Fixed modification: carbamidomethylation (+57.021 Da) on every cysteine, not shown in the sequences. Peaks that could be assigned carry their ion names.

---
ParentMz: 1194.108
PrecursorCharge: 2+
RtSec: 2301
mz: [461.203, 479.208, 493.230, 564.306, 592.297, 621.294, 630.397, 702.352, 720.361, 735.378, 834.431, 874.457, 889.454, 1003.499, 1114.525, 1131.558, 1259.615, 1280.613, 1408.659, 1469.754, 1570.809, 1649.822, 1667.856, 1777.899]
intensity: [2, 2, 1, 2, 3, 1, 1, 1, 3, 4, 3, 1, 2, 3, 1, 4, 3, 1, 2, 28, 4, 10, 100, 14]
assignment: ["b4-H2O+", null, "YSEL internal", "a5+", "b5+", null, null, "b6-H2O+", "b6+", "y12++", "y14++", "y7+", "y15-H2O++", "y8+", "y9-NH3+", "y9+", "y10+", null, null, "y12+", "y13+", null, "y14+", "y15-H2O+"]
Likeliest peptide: VYSELQPTPLQQEEDLEQLK
Confidence: strong
Monoisotopic mass: 2386.1904 Da; Explained intensity: 91%; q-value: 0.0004; Measured neutral mass: 2386.201 Da; Residues whose order the peaks leave open: V1-L5, P9-L10, E14-K20

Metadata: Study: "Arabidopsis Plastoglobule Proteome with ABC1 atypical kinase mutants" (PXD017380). The sample comes from Arabidopsis thaliana. Recorded for this sample: strain: Col-0; time: 2.5 weeks growth; medium: soil, 16 hour photoperiod. The protease used was trypsin. The spectra were recorded on Q Exactive.